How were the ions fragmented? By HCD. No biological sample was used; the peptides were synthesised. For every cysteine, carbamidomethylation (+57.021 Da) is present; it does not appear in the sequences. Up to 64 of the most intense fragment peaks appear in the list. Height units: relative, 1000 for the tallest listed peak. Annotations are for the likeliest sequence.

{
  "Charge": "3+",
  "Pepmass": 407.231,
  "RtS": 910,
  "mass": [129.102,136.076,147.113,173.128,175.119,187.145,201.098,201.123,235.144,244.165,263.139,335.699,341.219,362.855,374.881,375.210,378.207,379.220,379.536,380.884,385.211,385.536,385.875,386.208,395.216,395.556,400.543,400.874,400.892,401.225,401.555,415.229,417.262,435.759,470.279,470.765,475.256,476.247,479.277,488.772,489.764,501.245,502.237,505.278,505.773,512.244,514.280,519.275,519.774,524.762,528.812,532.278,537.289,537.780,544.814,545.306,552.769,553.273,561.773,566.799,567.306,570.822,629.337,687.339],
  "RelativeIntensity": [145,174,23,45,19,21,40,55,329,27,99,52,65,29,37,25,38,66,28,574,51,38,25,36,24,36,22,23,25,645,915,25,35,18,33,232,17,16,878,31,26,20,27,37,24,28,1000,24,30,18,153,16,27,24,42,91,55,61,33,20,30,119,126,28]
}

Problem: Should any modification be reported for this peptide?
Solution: None.

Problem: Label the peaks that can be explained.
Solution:
- y1, 147.113
- y4, 532.278
- y5, 629.337
- y6^2+, 379.220
- y7^2+, 435.759
- y8^2+, 479.277
- y9^2+, 528.812
- b2, 263.139
- b9^2+, 537.289
- y1-H2O, 129.102
- y8-NH3^2+, 470.765
- b6-H2O^2+, 335.699
- a2, 235.144
- prec-H2O^3+, 401.225
- prec-NH3^3+, 401.555
- int SI-CO, 173.128
- int SI, 201.123
- imm Y, 136.076

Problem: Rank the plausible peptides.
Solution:
#1 YVSIKPDNRK (prob. 0.99)

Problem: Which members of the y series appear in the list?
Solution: y1, y4, y5, y6, y7, y8 and y9.